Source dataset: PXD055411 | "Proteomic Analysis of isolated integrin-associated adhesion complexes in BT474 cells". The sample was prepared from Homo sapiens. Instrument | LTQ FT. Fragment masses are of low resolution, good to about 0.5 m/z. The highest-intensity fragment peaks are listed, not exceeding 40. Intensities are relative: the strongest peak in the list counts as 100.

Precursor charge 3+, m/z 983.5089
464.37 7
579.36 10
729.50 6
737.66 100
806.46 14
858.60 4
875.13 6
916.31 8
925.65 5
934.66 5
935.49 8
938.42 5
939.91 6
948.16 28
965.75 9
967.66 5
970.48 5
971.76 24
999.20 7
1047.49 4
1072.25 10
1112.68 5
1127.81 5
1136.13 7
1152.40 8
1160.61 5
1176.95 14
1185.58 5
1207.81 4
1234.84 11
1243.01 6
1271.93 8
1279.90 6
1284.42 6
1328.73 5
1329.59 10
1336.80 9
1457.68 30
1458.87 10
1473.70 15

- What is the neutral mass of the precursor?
  (m/z − 1.00728) × 3 = 2947.505 Da.

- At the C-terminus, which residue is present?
  Arginine, symbol R.

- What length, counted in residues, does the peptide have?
  24 amino acid residues.

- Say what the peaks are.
  - y4, 464.37
- y5 +D, 579.36
- y7 +QV, 806.46
- y9 +LQ, 1047.49
- y10 +L, 1160.61
- y19++, 1152.40
- b11, 1329.59
- b12 +K[+15.9949], 1473.70
- b12++, 737.66
- b17++, 1072.25
- b18++ +Q, 1136.13
- b19++ +V, 1185.58
- b8-NH3, 970.48
- b16-H2O++, 999.20
- b19-H2O++, 1176.95

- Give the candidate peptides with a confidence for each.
  FLEQQNQVLQTK[+15.9949]WELLQQVDTSTR 99%